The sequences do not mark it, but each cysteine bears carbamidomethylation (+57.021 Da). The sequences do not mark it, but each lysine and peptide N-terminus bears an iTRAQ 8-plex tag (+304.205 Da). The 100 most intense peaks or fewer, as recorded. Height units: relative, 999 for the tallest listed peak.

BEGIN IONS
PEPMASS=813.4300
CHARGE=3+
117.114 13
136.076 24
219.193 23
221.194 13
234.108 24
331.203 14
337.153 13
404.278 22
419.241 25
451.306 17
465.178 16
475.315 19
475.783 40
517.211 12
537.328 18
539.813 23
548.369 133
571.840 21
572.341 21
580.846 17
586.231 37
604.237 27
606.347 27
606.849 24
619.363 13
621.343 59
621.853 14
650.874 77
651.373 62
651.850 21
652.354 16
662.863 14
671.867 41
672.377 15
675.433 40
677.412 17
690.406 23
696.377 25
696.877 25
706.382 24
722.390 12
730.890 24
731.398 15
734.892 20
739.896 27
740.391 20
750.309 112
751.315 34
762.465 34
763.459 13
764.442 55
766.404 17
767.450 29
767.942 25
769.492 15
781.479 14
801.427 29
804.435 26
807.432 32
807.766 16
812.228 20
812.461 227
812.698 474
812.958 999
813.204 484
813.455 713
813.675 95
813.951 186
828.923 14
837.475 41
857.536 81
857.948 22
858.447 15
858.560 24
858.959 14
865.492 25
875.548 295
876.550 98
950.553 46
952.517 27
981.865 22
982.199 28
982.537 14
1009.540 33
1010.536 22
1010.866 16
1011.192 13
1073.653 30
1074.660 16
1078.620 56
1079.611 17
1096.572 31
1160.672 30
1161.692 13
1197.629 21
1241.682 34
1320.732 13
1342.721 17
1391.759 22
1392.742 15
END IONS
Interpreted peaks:
- 117.114: reporter
- 136.076: imm Y
- 548.369: y2
- 619.363: b3
- 677.412: y3
- 690.406: b4
- 764.442: y4
- 801.427: y12²⁺
- 807.432: parent-H2O³⁺
- 807.766: parent-H2O³⁺ iso1
- 837.475: b5
- 865.492: y5
- 950.553: b6
- 952.517: y6
- 1009.540: y7
- 1010.536: y7 iso1
- 1078.620: b7
- 1096.572: y8
- 1197.629: y9
- 1241.682: b8
- 1342.721: b9
Assignment: SQVAFLQYTSGSTSEPK
Conf.: 90%
Precursor error: -11.0 ppm; Cleavages seen: 13 of 16; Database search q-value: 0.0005; From protein: AMP-dependent synthetase/ligase domain-containing protein (PHATRDRAFT_41238, B7GDP1); Protein's organism: Phaeodactylum tricornutum; Observed mass: 2437.268 Da

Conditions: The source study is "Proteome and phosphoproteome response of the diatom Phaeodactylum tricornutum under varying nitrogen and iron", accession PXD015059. The sample was taken from Phaeodactylum tricornutum. Trypsin digestion, iTRAQ 8-plex labelling, fractionation, IMAC phosphopeptide enrichment for phospho runs, LC-MS/MS on LTQ Orbitrap Velos or Velos Pro. Experimental condition: material: cells. Digestion enzyme: trypsin. The instrument in this experiment was LTQ Orbitrap Velos.